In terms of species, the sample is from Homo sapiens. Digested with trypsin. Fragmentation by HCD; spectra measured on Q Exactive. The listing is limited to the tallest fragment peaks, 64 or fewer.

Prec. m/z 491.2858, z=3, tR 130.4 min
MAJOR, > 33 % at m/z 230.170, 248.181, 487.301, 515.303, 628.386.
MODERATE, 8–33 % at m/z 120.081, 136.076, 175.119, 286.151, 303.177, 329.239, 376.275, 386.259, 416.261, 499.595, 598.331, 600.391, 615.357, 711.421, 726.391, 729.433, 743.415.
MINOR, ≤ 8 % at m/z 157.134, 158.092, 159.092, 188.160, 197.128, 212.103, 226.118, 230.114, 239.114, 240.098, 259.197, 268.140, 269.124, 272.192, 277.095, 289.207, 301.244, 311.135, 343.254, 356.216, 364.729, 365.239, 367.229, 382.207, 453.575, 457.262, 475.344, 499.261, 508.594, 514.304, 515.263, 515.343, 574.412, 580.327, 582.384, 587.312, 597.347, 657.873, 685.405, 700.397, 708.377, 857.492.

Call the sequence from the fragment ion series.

Precursor m/z 491.2858, charge 3+, neutral mass 1470.836 Da.

y ions, from the C-terminus, starting at water plus a proton (19.018):
y1 175.119: +156.101 = R
y2 303.177: +128.058 = Q
y3 416.261: +113.084 = L/I
y4 487.301: +71.040 = A
y5 615.357: +128.056 = Q
y6 743.415: +128.058 = Q
Subtract the last y ion from the whole peptide (MH+): 728.43 = a gap of unknown composition

b ladder, read from the N-terminal end, beginning with a proton (1.007):
b1 329.239: +328.232 = V with the terminal +229.16
b2 386.259: +57.020 = G
b3 515.303: +129.044 = E
b4 628.386: +113.083 = L/I
b5 729.433: +101.047 = T
b6 857.492: +128.059 = Q

The sequence assigned to this spectrum is (tmt)-VGELTQQALQR, and its computed mass is 1470.836 Da. The ladders do not distinguish L from I.

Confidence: secure, 99%
Interpreted peaks: 158.09 [y1-17], 175.12 [y1], 212.10 [int TQ-18], 230.11 [int TQ], 230.17 [intact tag], 286.15 [y2-17], 301.24 [a1], 303.18 [y2], 329.24 [b1], 386.26 [b2], 416.26 [y3], 487.30 [y4], 515.30 [b3], 598.33 [y5-17], 600.39 [a4], 615.36 [y5], 628.39 [b4], 711.42 [b5-18], 726.39 [y6-17], 729.43 [b5], 743.42 [y6], 857.49 [b6]